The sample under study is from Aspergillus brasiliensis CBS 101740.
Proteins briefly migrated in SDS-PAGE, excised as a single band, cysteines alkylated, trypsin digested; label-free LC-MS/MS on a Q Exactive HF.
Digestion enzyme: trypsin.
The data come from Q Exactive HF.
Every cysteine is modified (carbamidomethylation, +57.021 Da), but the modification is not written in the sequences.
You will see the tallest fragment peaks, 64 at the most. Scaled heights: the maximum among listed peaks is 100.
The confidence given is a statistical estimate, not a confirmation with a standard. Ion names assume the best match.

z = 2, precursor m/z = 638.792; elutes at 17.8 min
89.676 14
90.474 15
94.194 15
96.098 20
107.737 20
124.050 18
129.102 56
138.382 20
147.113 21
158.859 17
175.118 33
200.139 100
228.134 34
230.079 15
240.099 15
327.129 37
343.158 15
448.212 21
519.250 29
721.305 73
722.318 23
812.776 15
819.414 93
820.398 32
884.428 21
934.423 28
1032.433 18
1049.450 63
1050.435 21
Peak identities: y(1) +R = 175.118; y(4) +GSE = 448.212; y(5) +A = 519.250; y(7) +SD = 721.305; y(9) +NV = 934.423; y(10) +D = 1049.450; b(2) +NL = 228.134; b(3) +D = 343.158; y(10)-NH3 = 1032.433; a(2) = 200.139
Top hit: NLDNVSDAGSER (0.99)
Molecular formula: C49H81N17O23
Monoisotopic mass: 1275.5691 Da
Explained intensity: 46%
Bond coverage: 6 of 11
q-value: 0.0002